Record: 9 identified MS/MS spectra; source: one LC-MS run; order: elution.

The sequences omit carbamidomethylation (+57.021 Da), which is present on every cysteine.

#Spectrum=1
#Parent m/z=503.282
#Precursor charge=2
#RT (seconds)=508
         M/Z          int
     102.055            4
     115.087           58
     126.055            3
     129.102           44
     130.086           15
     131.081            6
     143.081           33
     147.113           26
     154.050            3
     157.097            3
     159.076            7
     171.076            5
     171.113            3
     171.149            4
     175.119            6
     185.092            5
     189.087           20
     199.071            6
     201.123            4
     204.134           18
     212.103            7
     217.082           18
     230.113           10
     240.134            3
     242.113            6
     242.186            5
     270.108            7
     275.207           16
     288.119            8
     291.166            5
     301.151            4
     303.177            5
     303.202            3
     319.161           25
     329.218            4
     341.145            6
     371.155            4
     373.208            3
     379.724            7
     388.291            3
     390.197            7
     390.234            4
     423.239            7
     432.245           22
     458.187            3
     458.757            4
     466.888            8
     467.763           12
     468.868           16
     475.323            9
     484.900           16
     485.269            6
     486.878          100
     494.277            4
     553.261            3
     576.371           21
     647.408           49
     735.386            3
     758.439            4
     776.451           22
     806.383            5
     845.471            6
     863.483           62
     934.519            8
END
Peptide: AASEATSLKK
Conf.: almost certain, 99%
Calculated monoisotopic mass: 1004.5502 Da
Order taken from the database: none
Marked peaks: 102.055 is imm E, 115.087 is a2, 129.102 is y1-H2O, 130.086 is y1-NH3, 131.081 is internal-AS-CO, 143.081 is b2, 147.113 is y1, 159.076 is internal-AS, 171.076 is internal-TS-H2O, 189.087 is internal-TS, 199.071 is internal-SE-H2O, 201.123 is internal-SL, 212.103 is b3-H2O, 217.082 is internal-SE, 230.113 is b3, 242.186 is internal-LK, 270.108 is internal-ASE-H2O, 275.207 is y2, 288.119 is internal-ASE, 329.218 is internal-SLK, 341.145 is b4-H2O, 373.208 is internal-ATSL, 379.724 is y7-H2O^2, 388.291 is y3, 423.239 is y8-H2O^2, 432.245 is y8^2, 458.757 is y9-H2O^2, 467.763 is y9^2, 475.323 is y4, 494.277 is precursor-H2O^2, 576.371 is y5, 647.408 is y6, 758.439 is y7-H2O, 776.451 is y7, 845.471 is y8-H2O, 863.483 is y8, 934.519 is y9

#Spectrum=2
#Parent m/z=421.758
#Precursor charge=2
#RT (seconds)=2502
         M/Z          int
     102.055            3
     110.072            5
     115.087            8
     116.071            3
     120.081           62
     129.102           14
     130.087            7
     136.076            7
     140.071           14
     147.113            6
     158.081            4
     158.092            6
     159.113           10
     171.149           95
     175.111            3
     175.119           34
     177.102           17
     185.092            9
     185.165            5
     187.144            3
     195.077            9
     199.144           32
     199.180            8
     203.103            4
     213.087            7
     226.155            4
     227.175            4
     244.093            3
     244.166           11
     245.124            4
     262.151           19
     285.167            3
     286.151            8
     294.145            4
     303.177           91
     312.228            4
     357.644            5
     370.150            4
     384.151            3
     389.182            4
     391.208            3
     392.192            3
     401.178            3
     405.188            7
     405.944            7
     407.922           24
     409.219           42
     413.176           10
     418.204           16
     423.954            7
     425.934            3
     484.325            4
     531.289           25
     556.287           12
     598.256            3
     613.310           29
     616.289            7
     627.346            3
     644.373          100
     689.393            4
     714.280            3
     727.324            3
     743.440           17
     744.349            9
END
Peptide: VVLLDQR
Conf.: almost certain, 99%
Calculated monoisotopic mass: 841.5022 Da
Order taken from the database: none
Marked peaks: 158.092 is y1-NH3, 171.149 is a2, 175.119 is y1, 199.144 is b2, 199.180 is internal-LL-CO, 227.175 is internal-LL, 244.093 is internal-DQ, 285.167 is y2-H2O, 286.151 is y2-NH3, 303.177 is y2, 312.228 is b3, 401.178 is y3-NH3, 418.204 is y3, 531.289 is y4, 627.346 is y5-NH3, 644.373 is y5, 743.440 is y6

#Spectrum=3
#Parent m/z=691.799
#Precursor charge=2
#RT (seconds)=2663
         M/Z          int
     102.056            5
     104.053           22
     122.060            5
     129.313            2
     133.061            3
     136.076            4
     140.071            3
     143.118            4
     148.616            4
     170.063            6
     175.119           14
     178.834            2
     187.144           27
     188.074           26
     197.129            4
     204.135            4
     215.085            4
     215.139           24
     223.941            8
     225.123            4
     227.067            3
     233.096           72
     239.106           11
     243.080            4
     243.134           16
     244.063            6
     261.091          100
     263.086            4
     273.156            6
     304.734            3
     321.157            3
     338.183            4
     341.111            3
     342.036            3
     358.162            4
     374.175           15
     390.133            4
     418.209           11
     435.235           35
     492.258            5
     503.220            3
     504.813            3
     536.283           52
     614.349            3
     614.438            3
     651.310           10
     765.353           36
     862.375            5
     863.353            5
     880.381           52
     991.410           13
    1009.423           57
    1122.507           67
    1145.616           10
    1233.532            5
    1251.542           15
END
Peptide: MELEDNDTPYR
Conf.: almost certain, 99%
Calculated monoisotopic mass: 1381.5820 Da
Order taken from the database: none
Marked peaks: 102.056 is imm E, 104.053 is imm M, 136.076 is imm Y, 175.119 is y1, 215.139 is internal-EL-CO, 225.123 is internal-EL-H2O, 233.096 is a2, 243.080 is b2-H2O, 243.134 is internal-EL, 261.091 is b2, 321.157 is y2-NH3, 338.183 is y2, 358.162 is internal-LED, 374.175 is b3, 418.209 is y3-NH3, 435.235 is y3, 503.220 is b4, 536.283 is y4, 651.310 is y5, 765.353 is y6, 862.375 is y7-H2O, 863.353 is y7-NH3, 880.381 is y7, 991.410 is y8-H2O, 1009.423 is y8, 1122.507 is y9, 1233.532 is y10-H2O, 1251.542 is y10

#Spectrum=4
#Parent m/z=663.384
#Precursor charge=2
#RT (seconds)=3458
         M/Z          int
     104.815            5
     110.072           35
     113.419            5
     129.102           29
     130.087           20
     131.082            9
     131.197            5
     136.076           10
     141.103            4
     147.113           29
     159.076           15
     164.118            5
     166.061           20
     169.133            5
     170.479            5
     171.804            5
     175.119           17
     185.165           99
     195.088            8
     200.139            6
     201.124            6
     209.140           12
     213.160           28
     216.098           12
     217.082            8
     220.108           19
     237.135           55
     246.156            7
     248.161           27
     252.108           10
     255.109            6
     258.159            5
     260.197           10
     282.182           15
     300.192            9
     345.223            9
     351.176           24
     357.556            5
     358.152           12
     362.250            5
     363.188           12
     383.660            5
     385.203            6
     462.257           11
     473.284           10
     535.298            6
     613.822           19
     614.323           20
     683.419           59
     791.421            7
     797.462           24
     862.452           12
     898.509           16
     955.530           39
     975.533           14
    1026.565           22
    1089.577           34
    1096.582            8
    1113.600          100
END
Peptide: VISAGTNPIQVAR
Conf.: almost certain, 99%
Calculated monoisotopic mass: 1324.7463 Da
Order taken from the database: V1-I2, P8-I9
Marked peaks: 131.082 is internal-SA-CO, 159.076 is internal-SA, 175.119 is y1, 185.165 is a2, 201.124 is internal-IS, 213.160 is b2, 216.098 is internal-TN, 246.156 is y2, 282.182 is b3-H2O, 300.192 is b3, 345.223 is y3, 473.284 is y4, 683.419 is y6, 797.462 is y7, 898.509 is y8, 955.530 is y9, 1026.565 is y10, 1096.582 is y11-NH3, 1113.600 is y11
Apparently also in the isolation window: VHNLASEIVDTK [z=2] - 147.113 is y1, 237.135 is b2, 248.161 is y2, 351.176 is b3, 363.188 is y3, 462.257 is y4, 535.298 is b5, 862.452 is y8, 975.533 is y9, 1089.577 is y10

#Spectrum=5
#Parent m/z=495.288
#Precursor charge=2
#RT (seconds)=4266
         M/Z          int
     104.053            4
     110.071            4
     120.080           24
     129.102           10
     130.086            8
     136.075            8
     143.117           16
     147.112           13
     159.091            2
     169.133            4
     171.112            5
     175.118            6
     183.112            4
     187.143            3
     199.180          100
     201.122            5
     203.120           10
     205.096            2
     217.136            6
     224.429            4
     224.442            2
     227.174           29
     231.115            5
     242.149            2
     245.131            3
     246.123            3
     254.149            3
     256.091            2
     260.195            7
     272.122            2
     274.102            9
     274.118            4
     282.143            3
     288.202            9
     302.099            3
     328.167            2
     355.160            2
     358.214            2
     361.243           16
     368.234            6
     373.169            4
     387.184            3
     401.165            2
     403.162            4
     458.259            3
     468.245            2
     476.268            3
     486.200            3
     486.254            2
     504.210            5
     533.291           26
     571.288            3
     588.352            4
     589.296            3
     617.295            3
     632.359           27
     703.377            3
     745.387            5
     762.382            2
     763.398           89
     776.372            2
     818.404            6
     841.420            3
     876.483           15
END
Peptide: IIMVGDTLK
Conf.: almost certain, 99%
Calculated monoisotopic mass: 988.5627 Da
Order taken from the database: none
Marked peaks: 104.053 is imm M, 129.102 is y1-H2O, 130.086 is y1-NH3, 147.112 is y1, 199.180 is a2, 203.120 is internal-MV-CO, 217.136 is internal-IM-CO, 227.174 is b2, 231.115 is internal-MV, 245.131 is internal-IM, 256.091 is internal-GDT-H2O, 260.195 is y2, 272.122 is internal-VGD, 274.102 is internal-GDT, 358.214 is b3, 361.243 is y3, 373.169 is internal-VGDT, 387.184 is internal-GDTL, 403.162 is internal-MVGD, 458.259 is y4-H2O, 476.268 is y4, 533.291 is y5, 632.359 is y6, 745.387 is y7-H2O, 763.398 is y7, 876.483 is y8

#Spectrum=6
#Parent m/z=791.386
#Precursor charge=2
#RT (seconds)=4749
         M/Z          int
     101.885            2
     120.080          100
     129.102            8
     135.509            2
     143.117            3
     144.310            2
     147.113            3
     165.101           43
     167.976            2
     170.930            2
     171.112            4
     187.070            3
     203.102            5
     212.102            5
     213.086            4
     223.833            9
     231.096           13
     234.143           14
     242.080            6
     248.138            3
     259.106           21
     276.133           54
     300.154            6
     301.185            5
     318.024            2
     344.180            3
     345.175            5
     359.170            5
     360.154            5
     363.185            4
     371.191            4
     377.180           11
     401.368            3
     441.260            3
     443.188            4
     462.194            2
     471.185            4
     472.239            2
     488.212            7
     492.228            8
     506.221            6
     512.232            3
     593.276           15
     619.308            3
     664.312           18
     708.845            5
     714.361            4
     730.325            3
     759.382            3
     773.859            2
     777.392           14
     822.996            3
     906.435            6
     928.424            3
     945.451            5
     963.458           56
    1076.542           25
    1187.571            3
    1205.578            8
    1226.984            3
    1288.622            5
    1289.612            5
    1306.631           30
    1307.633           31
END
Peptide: FQTEIGELATEESK
Conf.: almost certain, 99%
Calculated monoisotopic mass: 1580.7570 Da
Order taken from the database: F1-Q2
Marked peaks: 120.080 is imm F, 129.102 is y1-H2O, 143.117 is internal-IG-CO, 147.113 is y1, 171.112 is internal-IG, 187.070 is internal-GE, 203.102 is internal-TE-CO, 213.086 is internal-TE-H2O, 231.096 is internal-TE, 234.143 is y2, 248.138 is a2, 259.106 is b2-NH3, 276.133 is b2, 300.154 is internal-EIG, 344.180 is internal-TEI, 345.175 is y3-H2O, 359.170 is b3-H2O, 360.154 is b3-NH3, 363.185 is y3, 371.191 is internal-GELA, 377.180 is b3, 472.239 is internal-QTEI, 488.212 is b4-H2O, 492.228 is y4, 506.221 is b4, 593.276 is y5, 619.308 is b5, 664.312 is y6, 708.845 is y13-H2O^2, 759.382 is y7-H2O, 777.392 is y7, 906.435 is y8, 945.451 is y9-H2O, 963.458 is y9, 1076.542 is y10, 1187.571 is y11-H2O, 1205.578 is y11, 1288.622 is y12-H2O, 1289.612 is y12-NH3, 1306.631 is y12, 1307.633 is y12+i

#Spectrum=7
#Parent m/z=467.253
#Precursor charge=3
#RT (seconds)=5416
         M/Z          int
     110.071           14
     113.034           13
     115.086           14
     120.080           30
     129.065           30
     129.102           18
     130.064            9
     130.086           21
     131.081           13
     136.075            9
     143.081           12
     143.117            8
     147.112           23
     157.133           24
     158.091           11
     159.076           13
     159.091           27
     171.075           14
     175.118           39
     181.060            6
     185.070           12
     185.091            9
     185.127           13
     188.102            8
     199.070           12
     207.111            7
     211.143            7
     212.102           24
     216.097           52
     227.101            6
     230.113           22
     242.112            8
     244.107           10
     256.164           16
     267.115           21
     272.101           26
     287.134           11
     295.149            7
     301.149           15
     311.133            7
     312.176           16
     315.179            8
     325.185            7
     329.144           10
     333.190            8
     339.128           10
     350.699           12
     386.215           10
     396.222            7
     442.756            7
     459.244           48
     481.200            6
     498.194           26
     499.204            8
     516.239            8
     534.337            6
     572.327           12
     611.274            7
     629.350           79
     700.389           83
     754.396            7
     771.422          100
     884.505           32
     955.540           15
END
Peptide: TNASAALAAGIFHR
Conf.: almost certain, 99%
Calculated monoisotopic mass: 1398.7368 Da
Order taken from the database: T1-N2, S4-A5
Marked peaks: 110.071 is imm H, 115.086 is internal-AA-CO, 120.080 is imm F, 129.065 is internal-AG, 131.081 is internal-AS-CO, 143.081 is internal-AA, 157.133 is internal-AL-CO, 158.091 is y1-NH3, 159.076 is internal-AS, 175.118 is y1, 185.127 is internal-AL, 188.102 is a2, 199.070 is b2-NH3, 212.102 is internal-ASA-H2O, 216.097 is b2, 230.113 is internal-ASA, 256.164 is internal-AAL, 287.134 is b3, 295.149 is y2-NH3, 301.149 is internal-ASAA, 312.176 is y2, 315.179 is y5^2, 350.699 is y6^2, 386.215 is y7^2, 442.756 is y8^2, 459.244 is y3, 516.239 is b6, 572.327 is y4, 629.350 is y5, 700.389 is y6, 754.396 is y7-NH3, 771.422 is y7, 884.505 is y8, 955.540 is y9

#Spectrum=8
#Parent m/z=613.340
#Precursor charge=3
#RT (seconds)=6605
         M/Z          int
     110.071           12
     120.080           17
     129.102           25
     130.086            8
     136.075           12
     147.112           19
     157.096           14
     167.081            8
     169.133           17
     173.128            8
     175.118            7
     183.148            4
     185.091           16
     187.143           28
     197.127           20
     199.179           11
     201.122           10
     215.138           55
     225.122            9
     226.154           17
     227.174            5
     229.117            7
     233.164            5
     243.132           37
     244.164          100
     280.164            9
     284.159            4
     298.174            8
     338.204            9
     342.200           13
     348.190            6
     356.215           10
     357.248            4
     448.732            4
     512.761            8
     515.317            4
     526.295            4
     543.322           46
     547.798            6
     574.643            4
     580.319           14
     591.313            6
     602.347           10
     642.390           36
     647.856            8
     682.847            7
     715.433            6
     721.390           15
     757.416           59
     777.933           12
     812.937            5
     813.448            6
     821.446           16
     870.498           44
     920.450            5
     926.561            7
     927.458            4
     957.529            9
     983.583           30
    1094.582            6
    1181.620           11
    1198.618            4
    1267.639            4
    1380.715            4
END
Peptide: VPSLFLSHNQLSGTIPK
Conf.: highly likely, 90%
Calculated monoisotopic mass: 1837.0098 Da
Order taken from the database: N9-Q10
Marked peaks: 110.071 is imm H, 120.080 is imm F, 129.102 is y1-H2O, 130.086 is y1-NH3, 147.112 is y1, 169.133 is a2, 197.127 is b2, 226.154 is y2-H2O, 244.164 is y2, 280.164 is internal-PSL-H2O, 284.159 is b3, 298.174 is internal-PSL, 348.190 is internal-SLF, 357.248 is y3, 515.317 is y5, 526.295 is b5-H2O, 547.798 is y10^2, 580.319 is y16^3, 591.313 is y11^2, 602.347 is y6, 647.856 is y12^2, 715.433 is y7, 721.390 is y13^2, 777.933 is y14^2, 812.937 is y15-NH3^2, 821.446 is y15^2, 957.529 is y9, 1094.582 is y10, 1181.620 is y11, 1380.715 is b13
Apparently also in the isolation window: EIIIDVPLASR [z=2] - 175.118 is y1, 243.132 is b2, 356.215 is b3, 543.322 is y5, 642.390 is y6, 757.416 is y7, 870.498 is y8, 983.583 is y9

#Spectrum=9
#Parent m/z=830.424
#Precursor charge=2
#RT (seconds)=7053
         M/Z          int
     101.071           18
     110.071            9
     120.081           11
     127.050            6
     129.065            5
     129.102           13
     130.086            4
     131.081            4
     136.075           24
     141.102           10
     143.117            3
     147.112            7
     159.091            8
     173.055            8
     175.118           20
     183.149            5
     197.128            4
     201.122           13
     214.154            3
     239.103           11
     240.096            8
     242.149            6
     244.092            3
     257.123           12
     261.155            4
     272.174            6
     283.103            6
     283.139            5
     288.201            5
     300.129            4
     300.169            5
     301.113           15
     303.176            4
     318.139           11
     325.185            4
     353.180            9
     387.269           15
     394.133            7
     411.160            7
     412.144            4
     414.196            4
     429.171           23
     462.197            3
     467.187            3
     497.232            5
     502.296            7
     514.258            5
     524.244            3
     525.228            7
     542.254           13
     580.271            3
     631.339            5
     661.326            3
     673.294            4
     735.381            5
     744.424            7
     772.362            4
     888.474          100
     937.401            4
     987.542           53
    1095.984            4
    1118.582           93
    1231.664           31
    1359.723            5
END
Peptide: GDQQIMVGSLEDVLR
Conf.: almost certain, 99%
Calculated monoisotopic mass: 1658.8298 Da
From protein: Protein TIC 22, chloroplastic (TIC22, Q9SZB2)
Residues: 221-235
Order taken from the database: G1-D2, G8-S9
Marked peaks: 101.071 is imm Q, 173.055 is b2, 175.118 is y1, 201.122 is internal-SL, 214.154 is internal-QI-CO, 242.149 is internal-QI, 244.092 is internal-DQ, 257.123 is internal-QQ, 283.103 is b3-H2O, 288.201 is y2, 301.113 is b3, 387.269 is y3, 411.160 is b4-H2O, 412.144 is b4-NH3, 429.171 is b4, 502.296 is y4, 514.258 is a5, 524.244 is b5-H2O, 525.228 is b5-NH3, 542.254 is b5, 631.339 is y5, 673.294 is b6, 744.424 is y6, 772.362 is b7, 888.474 is y8, 987.542 is y9, 1118.582 is y10, 1231.664 is y11, 1359.723 is y12

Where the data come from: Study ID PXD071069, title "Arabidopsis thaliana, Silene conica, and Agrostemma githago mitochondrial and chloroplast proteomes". Sample conditions: organism: Arabidopsis thaliana; strain: Col-0; material: purified chloroplasts from rosette leaves; time: about 9 weeks after sowing; medium: potting mix, short day (10 h light); extract: PreOmics iST lysis, S-trap tryptic digest. Digested with trypsin. Tandem mass spectra were obtained on Q Exactive HF by means of HCD fragmentation.